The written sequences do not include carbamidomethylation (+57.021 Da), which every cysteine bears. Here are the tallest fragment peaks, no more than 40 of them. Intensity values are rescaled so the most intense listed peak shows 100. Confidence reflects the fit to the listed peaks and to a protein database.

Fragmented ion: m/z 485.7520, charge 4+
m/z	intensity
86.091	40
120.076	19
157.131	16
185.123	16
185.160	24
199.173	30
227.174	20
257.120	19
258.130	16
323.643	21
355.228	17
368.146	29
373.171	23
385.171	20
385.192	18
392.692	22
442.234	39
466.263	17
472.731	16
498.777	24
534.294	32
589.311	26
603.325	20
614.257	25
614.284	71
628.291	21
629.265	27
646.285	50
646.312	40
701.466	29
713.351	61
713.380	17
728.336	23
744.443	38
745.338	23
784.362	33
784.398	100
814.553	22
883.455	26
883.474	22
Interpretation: QQQFNVQALVAVGDHASK
Chance of being right: 0.99
Modified residues: none
Chemical formula: C84H134N26O27
Monoisotopic mass: 1938.9912 Da
Intensity explained: 49%
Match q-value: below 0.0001
Source protein: Aspartate--tRNA ligase, cytoplasmic (DARS1, P14868)
Protein's organism: Homo sapiens
Annotated peaks:
* 442.23 = y4
* 614.28 = y6
* 713.35 = y7
* 784.40 = y8
* 392.69 = y8++
* 883.46 = y9
* 498.78 = y10++
* 534.29 = y11++
* 257.12 = b2
* 646.29 = b5
* 589.31 = y12-H2O++
* 368.15 = b3-NH3
* 628.29 = b5-H2O
* 629.27 = b5-NH3
* 728.34 = b6-NH3

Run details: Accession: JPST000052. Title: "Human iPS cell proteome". organism=Homo sapiens. Sample conditions: strain: 201B7 (induced pluripotent stem cell line); material: cells. Enzyme used for proteolysis: trypsin. Acquisition was done on TripleTOF 5600.